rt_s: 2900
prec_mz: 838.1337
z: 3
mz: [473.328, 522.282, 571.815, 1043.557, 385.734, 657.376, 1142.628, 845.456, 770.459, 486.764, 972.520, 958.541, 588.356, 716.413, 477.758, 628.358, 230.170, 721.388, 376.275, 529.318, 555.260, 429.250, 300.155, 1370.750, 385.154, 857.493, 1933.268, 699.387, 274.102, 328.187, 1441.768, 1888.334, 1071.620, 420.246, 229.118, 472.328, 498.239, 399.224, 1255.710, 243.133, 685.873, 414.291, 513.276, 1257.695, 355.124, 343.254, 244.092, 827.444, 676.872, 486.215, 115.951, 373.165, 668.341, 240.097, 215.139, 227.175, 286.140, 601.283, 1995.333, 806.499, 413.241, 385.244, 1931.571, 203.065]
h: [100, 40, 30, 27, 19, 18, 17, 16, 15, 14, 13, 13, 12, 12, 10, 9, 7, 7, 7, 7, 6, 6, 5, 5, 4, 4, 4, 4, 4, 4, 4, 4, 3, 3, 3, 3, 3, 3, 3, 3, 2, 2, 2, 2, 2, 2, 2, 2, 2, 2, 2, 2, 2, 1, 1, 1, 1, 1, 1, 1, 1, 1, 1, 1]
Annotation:
m/z 376.275: y(1)+
m/z 473.328: y(2)+
m/z 588.356: y(3)+
m/z 716.413: y(4)+
m/z 845.456: y(5)+
m/z 958.541: y(6)+
m/z 1071.620: y(7)+
m/z 1257.695: y(9)+
m/z 343.254: b(1)+
m/z 414.291: b(2)+
m/z 529.318: b(3)+
m/z 657.376: b(4)+
m/z 770.459: b(5)+
m/z 857.493: b(6)+
m/z 972.520: b(7)+
m/z 1043.557: b(8)+
m/z 1142.628: b(9)+
m/z 1255.710: b(10)+
m/z 1441.768: b(12)+
m/z 699.387: y(4)-NH3+
m/z 827.444: y(5)-H2O+
m/z 203.065: int(SD)
m/z 215.139: int(LE-CO)
m/z 227.175: int(IL)
m/z 229.118: int(LD)
m/z 243.133: int(LE)
m/z 244.092: int(DQ)
m/z 274.102: int(SDA)
m/z 286.140: int(DAV)
m/z 300.155: int(LDA)
m/z 328.187: int(VLD)
m/z 399.224: int(DAVL)
m/z 413.241: int(LDAI)
m/z 230.170: tag ion
Ranking: {"[TMT6plex]-IADQISDAVLDAILEQDPK[TMT6plex]": 0.90}
Calculated monoisotopic mass: 2511.3838 Da
Mass error: -1.8 ppm
Cleavages seen: 17 of 18
Measured neutral mass: 2511.379 Da

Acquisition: TMT-labelled peptides; LC-MS/MS with Top10 HCD, isolation window 2, stepped collision energy 45, 60 min gradient. The digestion used trypsin. Fragmentation was done with HCD.